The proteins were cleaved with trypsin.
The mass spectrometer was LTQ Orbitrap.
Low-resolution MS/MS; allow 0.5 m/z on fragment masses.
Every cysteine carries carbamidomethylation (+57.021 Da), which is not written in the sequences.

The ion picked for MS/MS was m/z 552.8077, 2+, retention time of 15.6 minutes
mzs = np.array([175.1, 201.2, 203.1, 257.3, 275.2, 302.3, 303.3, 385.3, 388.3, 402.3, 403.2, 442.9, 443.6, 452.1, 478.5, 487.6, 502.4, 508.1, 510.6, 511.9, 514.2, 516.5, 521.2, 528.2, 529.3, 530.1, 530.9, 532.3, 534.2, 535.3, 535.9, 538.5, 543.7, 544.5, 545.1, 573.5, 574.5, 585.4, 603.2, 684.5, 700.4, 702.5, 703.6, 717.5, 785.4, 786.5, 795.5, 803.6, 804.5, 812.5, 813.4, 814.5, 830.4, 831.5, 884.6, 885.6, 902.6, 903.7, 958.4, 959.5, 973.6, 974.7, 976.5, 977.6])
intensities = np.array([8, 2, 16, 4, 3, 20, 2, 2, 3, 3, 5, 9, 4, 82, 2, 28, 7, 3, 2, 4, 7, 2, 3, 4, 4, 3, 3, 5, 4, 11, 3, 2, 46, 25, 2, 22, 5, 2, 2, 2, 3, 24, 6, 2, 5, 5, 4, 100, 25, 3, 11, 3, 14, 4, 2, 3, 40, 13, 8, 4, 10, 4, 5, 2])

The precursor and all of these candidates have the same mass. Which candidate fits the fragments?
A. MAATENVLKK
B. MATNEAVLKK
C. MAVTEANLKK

Answer: C
The matched b and y ions number 11 for A, 10 for B and 19 for C.

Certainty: very strong, 99%
Peak annotations:
mz,ion
275.2,y2+
388.3,y3+
502.4,y4+
573.5,y5+
702.5,y6+
803.6,y7+
402.3,y7++
902.6,y8+
452.1,y8++
973.6,y9+
487.6,y9++
203.1,b2+
302.3,b3+
403.2,b4+
532.3,b5+
603.2,b6+
717.5,b7+
830.4,b8+
257.3,y2-H2O+
684.5,y6-H2O+
785.4,y7-H2O+
884.6,y8-H2O+
885.6,y8-NH3+
442.9,y8-H2O++
385.3,b4-H2O+
514.2,b5-H2O+
700.4,b7-NH3+
812.5,b8-H2O+
813.4,b8-NH3+
175.1,a2+
543.7,precursor-H2O++
574.5,y5+ M+1
703.6,y6+ M+1
804.5,y7+ M+1
814.5,b8-NH3+ M+1
831.5,b8+ M+1
903.7,y8+ M+1
974.7,y9+ M+1